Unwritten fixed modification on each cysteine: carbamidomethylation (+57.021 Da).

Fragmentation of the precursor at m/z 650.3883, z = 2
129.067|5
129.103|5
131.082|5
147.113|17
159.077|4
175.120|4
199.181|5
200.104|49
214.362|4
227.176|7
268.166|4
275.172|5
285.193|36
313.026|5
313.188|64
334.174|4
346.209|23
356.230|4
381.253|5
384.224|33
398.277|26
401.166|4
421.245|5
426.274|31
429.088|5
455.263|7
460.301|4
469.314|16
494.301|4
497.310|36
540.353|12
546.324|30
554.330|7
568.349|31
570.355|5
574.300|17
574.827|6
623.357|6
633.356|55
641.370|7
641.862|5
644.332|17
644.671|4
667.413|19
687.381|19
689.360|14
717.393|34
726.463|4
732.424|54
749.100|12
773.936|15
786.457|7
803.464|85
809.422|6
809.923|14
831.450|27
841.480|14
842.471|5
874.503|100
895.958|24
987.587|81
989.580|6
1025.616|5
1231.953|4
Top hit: GAAILAAVSSIAQK - 99%
Modified residues: none | Explained intensity: 69% | Backbone bonds with an ion: 12 of 13 | From protein: NADH-ubiquinone oxidoreductase 75 kDa subunit, mitochondrial (NDUFS1, P28331) | Organism: Homo sapiens | Observed mass: 1298.762 Da
Peak assignments: 147.11 y1, 275.17 y2, 346.21 y3, 546.32 y5, 633.36 y6, 732.42 y7, 803.46 y8, 874.50 y9, 987.59 y10, 494.30 y10 2+, 129.07 b2, 200.10 b3, 313.19 b4, 426.27 b5, 497.31 b6, 568.35 b7, 667.41 b8, 841.48 b10, 1025.62 b12, 129.10 y1-H2O, 285.19 a4, 398.28 a5, 469.31 a6, 540.35 a7, 199.18 internal IL-CO, 227.18 internal IL

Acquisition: organism=Homo sapiens. Tandem mass spectra were obtained by HCD.